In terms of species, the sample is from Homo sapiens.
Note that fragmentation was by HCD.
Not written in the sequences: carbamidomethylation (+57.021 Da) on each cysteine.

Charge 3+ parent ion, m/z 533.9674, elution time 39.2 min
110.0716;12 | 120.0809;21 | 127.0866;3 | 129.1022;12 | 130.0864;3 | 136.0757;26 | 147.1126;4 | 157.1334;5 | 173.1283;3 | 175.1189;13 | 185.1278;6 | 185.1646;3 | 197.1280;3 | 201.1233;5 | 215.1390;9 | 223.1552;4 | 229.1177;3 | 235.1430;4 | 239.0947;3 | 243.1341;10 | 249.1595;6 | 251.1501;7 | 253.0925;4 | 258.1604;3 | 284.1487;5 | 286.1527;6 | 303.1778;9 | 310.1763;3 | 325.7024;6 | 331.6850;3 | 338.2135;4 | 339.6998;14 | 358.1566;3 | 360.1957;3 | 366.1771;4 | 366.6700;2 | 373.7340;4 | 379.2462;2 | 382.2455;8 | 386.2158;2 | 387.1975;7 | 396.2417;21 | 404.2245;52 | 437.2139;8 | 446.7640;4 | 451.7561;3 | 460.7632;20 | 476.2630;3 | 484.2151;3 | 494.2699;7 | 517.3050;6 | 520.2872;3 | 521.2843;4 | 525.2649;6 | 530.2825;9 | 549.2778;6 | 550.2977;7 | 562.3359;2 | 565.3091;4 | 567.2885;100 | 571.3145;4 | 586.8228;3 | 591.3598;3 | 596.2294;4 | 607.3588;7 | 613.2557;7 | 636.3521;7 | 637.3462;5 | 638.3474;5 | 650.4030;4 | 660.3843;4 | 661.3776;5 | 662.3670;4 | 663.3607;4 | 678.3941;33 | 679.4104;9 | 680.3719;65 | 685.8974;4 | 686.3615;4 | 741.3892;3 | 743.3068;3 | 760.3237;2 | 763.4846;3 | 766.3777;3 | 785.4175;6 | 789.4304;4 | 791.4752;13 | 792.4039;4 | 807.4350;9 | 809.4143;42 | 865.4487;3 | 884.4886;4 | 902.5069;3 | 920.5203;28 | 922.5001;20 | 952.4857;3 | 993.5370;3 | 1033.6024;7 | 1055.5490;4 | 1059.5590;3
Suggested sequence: KIHDLALELYTQR - near certain, 99%
Monoisotopic mass: 1598.8780 Da; Explained intensity: 70%; Protein: Glutamine--fructose-6-phosphate aminotransferase [isomerizing] 2 (GFPT2, O94808); Species: Homo sapiens; Precursor neutral mass: 1598.880 Da; Order not shown by the fragments: K1-H3
Peak annotations:
m/z 175.1189: y1
m/z 303.1778: y2
m/z 404.2245: y3
m/z 567.2885: y4
m/z 284.1487: y4++
m/z 680.3719: y5
m/z 809.4143: y6
m/z 922.5001: y7
m/z 993.5370: y8
m/z 379.2462: b3
m/z 494.2699: b4
m/z 607.3588: b5
m/z 678.3941: b6
m/z 339.6998: b6++
m/z 791.4752: b7
m/z 396.2417: b7++
m/z 920.5203: b8
m/z 460.7632: b8++
m/z 1033.6024: b9
m/z 517.3050: b9++
m/z 286.1527: y2-NH3
m/z 386.2158: y3-H2O
m/z 387.1975: y3-NH3
m/z 549.2778: y4-H2O
m/z 662.3670: y5-H2O
m/z 331.6850: y5-H2O++
m/z 476.2630: b4-H2O
m/z 660.3843: b6-H2O
m/z 902.5069: b8-H2O
m/z 451.7561: b8-H2O++
m/z 763.4846: a7
m/z 157.1334: int(LA-CO)
m/z 185.1278: int(LA)
m/z 201.1233: int(DL-CO)
m/z 215.1390: int(LE-CO)
m/z 223.1552: int(IH-CO)
m/z 229.1177: int(DL)
m/z 243.1341: int(LE)
m/z 251.1501: int(IH)
m/z 253.0925: int(HD)
m/z 366.1771: int(IHD)
m/z 437.2139: int(HDLA)
m/z 110.0716: H immonium
m/z 136.0757: Y immonium